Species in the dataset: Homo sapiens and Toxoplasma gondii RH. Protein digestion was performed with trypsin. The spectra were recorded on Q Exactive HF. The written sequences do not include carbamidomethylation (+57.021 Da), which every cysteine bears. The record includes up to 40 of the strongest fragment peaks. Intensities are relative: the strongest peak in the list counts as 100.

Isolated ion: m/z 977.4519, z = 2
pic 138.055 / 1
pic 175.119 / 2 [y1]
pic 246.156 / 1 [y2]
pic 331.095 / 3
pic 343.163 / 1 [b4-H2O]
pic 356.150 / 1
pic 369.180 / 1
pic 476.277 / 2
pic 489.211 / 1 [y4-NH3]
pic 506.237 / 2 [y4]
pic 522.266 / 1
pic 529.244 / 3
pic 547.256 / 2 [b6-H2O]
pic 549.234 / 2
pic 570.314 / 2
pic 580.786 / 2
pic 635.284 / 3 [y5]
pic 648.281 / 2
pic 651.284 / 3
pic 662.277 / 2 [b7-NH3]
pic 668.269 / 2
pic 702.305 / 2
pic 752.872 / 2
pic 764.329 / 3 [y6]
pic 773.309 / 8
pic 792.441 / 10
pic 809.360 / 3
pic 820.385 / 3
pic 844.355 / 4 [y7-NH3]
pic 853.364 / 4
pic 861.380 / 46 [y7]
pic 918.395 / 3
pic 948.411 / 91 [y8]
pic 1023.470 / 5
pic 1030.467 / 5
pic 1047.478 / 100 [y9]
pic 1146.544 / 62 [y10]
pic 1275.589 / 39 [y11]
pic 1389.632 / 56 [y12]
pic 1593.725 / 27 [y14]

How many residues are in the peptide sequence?
Number of residues: 18.

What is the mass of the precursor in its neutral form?
The value is 1952.889 Da, the product of (m/z − 1.00728) and 2.

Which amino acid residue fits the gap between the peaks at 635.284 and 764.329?
Spacing 129.045 -> glutamate (E), residue mass 129.043.

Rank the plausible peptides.
#1 STATGFNEVVSPEEMEAR	near certain

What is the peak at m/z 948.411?
Peak m/z 948.411 -> y8: the last 8 residues (SPEEMEAR), charge 1+.

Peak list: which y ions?
y1, y2, y4, y5, y6, y7, y8, y9, y10, y11, y12 and y14.

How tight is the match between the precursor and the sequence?
Using the theoretical m/z of 977.4466, one obtains an error of +5.5 ppm.